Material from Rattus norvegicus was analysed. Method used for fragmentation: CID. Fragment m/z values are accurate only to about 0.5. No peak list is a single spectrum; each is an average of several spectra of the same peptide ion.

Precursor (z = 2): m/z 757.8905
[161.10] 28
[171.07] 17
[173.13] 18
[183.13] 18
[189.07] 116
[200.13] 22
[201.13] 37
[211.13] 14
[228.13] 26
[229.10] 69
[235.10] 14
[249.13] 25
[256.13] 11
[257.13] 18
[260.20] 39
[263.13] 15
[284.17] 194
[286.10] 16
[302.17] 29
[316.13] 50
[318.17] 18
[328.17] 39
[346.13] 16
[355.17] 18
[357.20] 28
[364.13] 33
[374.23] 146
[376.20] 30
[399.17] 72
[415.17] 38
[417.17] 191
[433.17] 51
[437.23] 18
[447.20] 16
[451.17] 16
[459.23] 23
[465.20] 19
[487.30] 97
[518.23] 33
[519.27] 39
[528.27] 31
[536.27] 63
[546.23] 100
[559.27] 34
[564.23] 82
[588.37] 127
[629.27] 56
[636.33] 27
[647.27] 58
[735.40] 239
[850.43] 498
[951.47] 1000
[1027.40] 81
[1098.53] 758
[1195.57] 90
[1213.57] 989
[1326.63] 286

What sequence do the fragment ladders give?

Precursor: m/z 757.8905; charge: 2+; neutral mass: 1513.766 Da.

y ions: C-terminus first, starting mass water plus a proton (19.018):
y2 260.20: +241.18 = maybe K/Q + L/I; order not shown
y3 374.23: +114.03 = N
y4 487.30: +113.07 = L/I
y5 588.37: +101.07 = T
y6 735.40: +147.03 = F
y7 850.43: +115.03 = D
y8 951.47: +101.04 = T
y9 1098.53: +147.06 = F
y10 1213.57: +115.04 = D
y11 1326.63: +113.06 = L/I
Step from the last y ion to MH+: 188.14 = maybe G + M, or S + T; order not shown

Here is the b series, read from the N-terminus and starting from a proton (1.007):
b2 189.07: +188.06 = maybe G + M, or S + T; order not shown
b3 302.17: +113.10 = L/I
b4 417.17: +115.00 = D
b5 564.23: +147.06 = F

From these steps alone: {188.06}LDFTDFTLN{241.18}. L stands for leucine or isoleucine, which have the same mass.

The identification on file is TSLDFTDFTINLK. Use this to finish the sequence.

Gap 188.06 -> TS (188.080)
Gap 241.18 -> LK (241.179)
Total: 1513.766 Da calculated, 1513.766 Da from the precursor.

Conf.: 0.99
Assigned peaks: 161.10: a(2), 171.07: b(2)-18, 189.07: b(2), 260.20: y(2), 284.17: b(3)-18, 302.17: b(3), 357.20: y(3)-17, 374.23: y(3), 399.17: b(4)-18, 417.17: b(4), 487.30: y(4), 536.27: a(5), 546.23: b(5)-18, 564.23: b(5), 588.37: y(5), 647.27: b(6)-18, 735.40: y(6), 850.43: y(7), 951.47: y(8), 1098.53: y(9), 1195.57: y(10)-18, 1213.57: y(10), 1326.63: y(11)